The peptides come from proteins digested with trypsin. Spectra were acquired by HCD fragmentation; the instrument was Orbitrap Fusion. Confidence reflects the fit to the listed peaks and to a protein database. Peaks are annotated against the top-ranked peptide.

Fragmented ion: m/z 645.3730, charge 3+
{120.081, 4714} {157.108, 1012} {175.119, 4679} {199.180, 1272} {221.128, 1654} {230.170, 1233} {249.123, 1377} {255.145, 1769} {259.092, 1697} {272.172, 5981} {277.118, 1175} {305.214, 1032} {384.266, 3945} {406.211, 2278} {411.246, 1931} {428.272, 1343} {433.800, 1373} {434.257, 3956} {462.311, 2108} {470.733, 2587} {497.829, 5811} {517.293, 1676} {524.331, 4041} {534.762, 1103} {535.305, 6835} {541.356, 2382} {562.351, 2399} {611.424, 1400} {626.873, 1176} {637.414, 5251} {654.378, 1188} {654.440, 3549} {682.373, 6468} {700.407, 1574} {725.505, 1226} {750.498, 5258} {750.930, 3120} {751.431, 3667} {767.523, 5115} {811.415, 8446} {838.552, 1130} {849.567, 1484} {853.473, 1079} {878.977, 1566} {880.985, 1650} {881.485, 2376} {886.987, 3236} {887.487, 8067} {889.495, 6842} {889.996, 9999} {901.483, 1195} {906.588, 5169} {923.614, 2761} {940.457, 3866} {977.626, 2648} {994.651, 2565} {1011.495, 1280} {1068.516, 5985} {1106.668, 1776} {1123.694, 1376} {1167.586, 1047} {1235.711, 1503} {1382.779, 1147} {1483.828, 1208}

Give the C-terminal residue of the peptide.
It is arginine (R).

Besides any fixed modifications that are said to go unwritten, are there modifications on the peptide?
Yes, as follows: a TMTpro tag on the N-terminus.

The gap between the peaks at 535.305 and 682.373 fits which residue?
The residue matching the gap of 147.068 is phenylalanine (F), residue mass 147.068.

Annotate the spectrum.
175.119 -> y1 +R, 272.172 -> y2 +P, 428.272 -> y3 +R, 541.356 -> y4 +L, 654.440 -> y5 +L, 767.523 -> y6 +L, 384.266 -> y6++, 433.800 -> y7++ +V, 923.614 -> y8 +G, 462.311 -> y8++, 994.651 -> y9 +A, 497.829 -> y9++, 1123.694 -> y10 +E, 562.351 -> y10++, 626.873 -> y11++ +E, 700.407 -> y12++ +F, 750.930 -> y13++ +T, 434.257 -> b1 +[+304.2071]-E, 535.305 -> b2 +T, 682.373 -> b3 +F, 811.415 -> b4 +E, 940.457 -> b5 +E, 1011.495 -> b6 +A, 1068.516 -> b7 +G, 1167.586 -> b8 +V, 157.108 -> y1-H2O, 255.145 -> y2-NH3, 411.246 -> y3-NH3, 524.331 -> y4-NH3, 637.414 -> y5-NH3, 750.498 -> y6-NH3, 849.567 -> y7-NH3, 906.588 -> y8-NH3, 977.626 -> y9-NH3, 1106.668 -> y10-NH3, 1235.711 -> y11-NH3, 1382.779 -> y12-NH3, 1483.828 -> y13-NH3, 517.293 -> b2-H2O, 654.378 -> a3, 221.128 -> int TF-CO, 249.123 -> int TF, 259.092 -> int EE, 277.118 -> int FE, 120.081 -> imm(F), 305.214 -> intact tag, 751.431 -> y13++ isotope

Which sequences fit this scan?
[+304.2071]-ETFEEAGVLLLRPR - 0.99

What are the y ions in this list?
y1, y2, y3, y4, y5, y6, y7, y8, y9, y10, y11, y12 and y13.

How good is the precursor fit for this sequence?
The m/z calculates to 645.3725, so the error is +0.7 ppm.

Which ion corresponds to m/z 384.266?
m/z 384.266 = y6++; the last 6 residues (LLLRPR), charge 2+.

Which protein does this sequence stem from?
Acyl-coenzyme A diphosphatase NUDT19 (Nudt19, Q6AYD9), residues 112 to 125.